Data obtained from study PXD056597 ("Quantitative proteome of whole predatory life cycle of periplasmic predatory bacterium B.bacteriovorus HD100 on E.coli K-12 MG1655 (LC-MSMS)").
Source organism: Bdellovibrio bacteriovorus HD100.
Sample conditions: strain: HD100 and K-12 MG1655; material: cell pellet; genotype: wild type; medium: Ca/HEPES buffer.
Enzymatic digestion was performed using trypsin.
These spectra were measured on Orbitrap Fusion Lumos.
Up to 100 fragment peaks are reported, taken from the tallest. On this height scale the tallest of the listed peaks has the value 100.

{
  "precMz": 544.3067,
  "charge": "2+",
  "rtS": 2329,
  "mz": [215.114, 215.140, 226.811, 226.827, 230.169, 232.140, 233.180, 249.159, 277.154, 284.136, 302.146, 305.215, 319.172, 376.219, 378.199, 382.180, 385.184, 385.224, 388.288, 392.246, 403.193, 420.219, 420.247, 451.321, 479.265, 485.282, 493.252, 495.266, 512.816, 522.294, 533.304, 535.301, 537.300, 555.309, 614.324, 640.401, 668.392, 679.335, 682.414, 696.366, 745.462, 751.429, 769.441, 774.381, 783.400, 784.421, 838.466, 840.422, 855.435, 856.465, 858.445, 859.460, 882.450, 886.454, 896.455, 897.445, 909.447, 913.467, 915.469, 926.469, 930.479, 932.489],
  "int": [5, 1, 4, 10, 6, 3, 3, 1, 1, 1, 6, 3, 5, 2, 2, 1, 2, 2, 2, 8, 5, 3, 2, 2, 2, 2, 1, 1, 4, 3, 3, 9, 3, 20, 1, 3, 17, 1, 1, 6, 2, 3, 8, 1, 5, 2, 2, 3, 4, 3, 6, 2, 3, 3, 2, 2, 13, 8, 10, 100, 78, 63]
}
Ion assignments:
m/z 232.14: y2
m/z 319.17: y3
m/z 420.22: y4
m/z 533.30: y5
m/z 696.37: y6
m/z 392.25: b1
m/z 555.31: b2
m/z 668.39: b3
m/z 769.44: b4
m/z 856.47: b5
m/z 215.11: y2-NH3
m/z 302.15: y3-NH3
m/z 403.19: y4-NH3
m/z 679.34: y6-NH3
m/z 537.30: b2-H2O
m/z 751.43: b4-H2O
m/z 838.47: b5-H2O
m/z 640.40: a3
m/z 535.30: parent-H2O++
m/z 378.20: int(YIT)
m/z 305.22: intact tag
Peptide candidates: {"(+304.21)-SYITSGR": "firm"}
Modifications: a TMTpro tag on the N-terminus | Molecular formula: C41[13C]7H79N11[15N]2O15 | Theoretical neutral mass: 1086.5994 Da | Cleavages seen: 5 of 6 | Observed mass: 1086.599 Da